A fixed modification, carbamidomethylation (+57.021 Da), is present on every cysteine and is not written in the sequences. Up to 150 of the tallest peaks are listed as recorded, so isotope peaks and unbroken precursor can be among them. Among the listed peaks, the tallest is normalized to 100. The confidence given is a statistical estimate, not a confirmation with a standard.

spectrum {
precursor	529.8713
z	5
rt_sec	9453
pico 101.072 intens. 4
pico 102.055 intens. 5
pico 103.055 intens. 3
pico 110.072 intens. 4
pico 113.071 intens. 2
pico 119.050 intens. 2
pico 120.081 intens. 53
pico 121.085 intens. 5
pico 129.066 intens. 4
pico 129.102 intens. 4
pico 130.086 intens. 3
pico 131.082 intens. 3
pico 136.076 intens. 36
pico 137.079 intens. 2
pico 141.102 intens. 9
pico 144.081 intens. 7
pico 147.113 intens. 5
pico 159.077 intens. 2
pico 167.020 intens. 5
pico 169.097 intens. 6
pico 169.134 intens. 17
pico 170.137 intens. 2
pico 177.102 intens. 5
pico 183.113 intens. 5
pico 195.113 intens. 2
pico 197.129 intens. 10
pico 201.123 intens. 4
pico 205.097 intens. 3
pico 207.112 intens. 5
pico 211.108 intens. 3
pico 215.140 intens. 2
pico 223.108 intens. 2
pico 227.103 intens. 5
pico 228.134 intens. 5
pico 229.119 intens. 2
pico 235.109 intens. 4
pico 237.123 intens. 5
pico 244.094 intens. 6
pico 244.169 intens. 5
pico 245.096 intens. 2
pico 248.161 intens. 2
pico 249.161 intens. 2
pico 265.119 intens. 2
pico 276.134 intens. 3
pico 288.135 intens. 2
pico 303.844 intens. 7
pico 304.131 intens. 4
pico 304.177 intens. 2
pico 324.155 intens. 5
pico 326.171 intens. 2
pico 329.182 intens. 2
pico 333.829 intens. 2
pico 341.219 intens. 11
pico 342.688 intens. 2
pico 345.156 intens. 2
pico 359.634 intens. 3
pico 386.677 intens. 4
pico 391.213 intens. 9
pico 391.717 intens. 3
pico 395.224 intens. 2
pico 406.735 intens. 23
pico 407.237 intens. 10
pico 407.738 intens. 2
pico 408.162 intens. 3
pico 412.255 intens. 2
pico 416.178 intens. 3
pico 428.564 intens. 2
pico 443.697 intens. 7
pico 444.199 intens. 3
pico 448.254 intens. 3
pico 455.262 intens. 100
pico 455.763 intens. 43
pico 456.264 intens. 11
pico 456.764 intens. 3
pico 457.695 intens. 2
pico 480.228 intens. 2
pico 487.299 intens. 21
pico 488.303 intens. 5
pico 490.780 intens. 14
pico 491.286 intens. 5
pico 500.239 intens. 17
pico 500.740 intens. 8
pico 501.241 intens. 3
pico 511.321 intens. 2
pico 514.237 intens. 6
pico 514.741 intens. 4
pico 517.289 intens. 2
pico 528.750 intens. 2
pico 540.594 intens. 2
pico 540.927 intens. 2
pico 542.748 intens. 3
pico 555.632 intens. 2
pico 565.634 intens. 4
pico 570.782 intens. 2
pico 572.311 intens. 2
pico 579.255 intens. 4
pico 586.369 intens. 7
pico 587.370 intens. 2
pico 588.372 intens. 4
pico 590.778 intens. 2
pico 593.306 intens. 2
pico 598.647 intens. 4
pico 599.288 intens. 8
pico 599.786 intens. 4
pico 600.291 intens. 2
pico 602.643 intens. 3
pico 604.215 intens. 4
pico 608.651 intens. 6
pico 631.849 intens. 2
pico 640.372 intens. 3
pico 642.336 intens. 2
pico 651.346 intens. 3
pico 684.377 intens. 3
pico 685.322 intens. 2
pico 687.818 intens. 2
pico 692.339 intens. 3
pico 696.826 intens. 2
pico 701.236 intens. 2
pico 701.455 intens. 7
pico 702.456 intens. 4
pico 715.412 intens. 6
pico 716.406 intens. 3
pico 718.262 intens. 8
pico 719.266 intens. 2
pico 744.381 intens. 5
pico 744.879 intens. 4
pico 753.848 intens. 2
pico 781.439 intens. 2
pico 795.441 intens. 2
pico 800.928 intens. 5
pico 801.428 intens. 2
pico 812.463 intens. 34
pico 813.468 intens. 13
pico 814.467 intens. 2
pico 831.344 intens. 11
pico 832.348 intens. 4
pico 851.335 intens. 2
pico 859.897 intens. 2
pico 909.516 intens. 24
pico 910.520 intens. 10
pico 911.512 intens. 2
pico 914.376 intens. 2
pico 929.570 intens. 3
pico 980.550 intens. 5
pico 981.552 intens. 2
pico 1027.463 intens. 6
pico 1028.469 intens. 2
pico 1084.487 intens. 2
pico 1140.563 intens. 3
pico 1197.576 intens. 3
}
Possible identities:
* LNDGHFM(ox)PVLGFGTYAPPEVPRSK (secure, 99%)
Theoretical neutral mass: 2644.3108 Da; Mass error: +3.5 ppm; Backbone bonds with an ion: 14 of 23; Taxon: Homo sapiens
Ion assignments: 102.055: immonium E, 110.072: immonium H, 120.081: immonium F, 121.085: immonium F+i, 129.102: y1-H2O, 130.086: y1-NH3, 131.082: int. GT-CO, 136.076: immonium Y, 137.079: immonium Y+i, 141.102: int. AP-CO, 147.113: y1, 159.077: int. GT, 169.097: int. AP, 169.134: int. PV-CO, 170.137: int. PV-CO+i, 177.102: int. GF-CO, 195.113: int. PP, 197.129: int. PV, 201.123: int. EV-CO, 205.097: int. GF, 207.112: int. YA-CO, 211.108: b2-NH3, 227.103: int. PE, 228.134: b2, 229.119: int. EV, 235.109: int. YA, 237.123: int. TY-CO, 245.096: int. M(ox)P, 265.119: int. TY, 303.844: y8(3+), 304.177: y8(3+)+i, 324.155: int. PPE, 326.171: int. PEV, 406.735: y7(2+), 407.237: y7(2+)+i, 407.738: y7(2+)+2i, 416.178: b7(2+), 455.262: y8(2+), 455.763: y8(2+)+i, 456.264: y8(2+)+2i, 456.764: y8(2+)+3i, 487.299: y4, 488.303: y4+i, 490.780: y9(2+), 491.286: y9(2+)+i, 514.237: b9(2+), 514.741: b9(2+)+i, 570.782: b10(2+), 572.311: y10(2+), 586.369: y5, 587.370: y5+i, 590.778: b11-NH3(2+), 599.288: b11(2+), 599.786: b11(2+)+i, 600.291: b11(2+)+2i, 642.336: y12-H2O(2+), 651.346: y12(2+), 715.412: y6, 744.381: y14-H2O(2+), 744.879: y14-H2O(2+)+i, 795.441: y7-NH3, 800.928: y15-H2O(2+), 801.428: y15-H2O(2+)+i, 812.463: y7, 813.468: y7+i, 814.467: y7+2i, 831.344: b7, 832.348: b7+i, 859.897: b16-H2O(2+), 909.516: y8, 910.520: y8+i, 980.550: y9, 981.552: y9+i, 1027.463: b9, 1028.469: b9+i, 1197.576: b11

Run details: The sample is from Homo sapiens. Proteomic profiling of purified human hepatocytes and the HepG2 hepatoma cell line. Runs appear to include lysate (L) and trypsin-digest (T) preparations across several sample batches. Sample conditions: method: Q Exactive, LC-MS/MS. Proteins were subjected to digestion with trypsin. Dissociation method: HCD.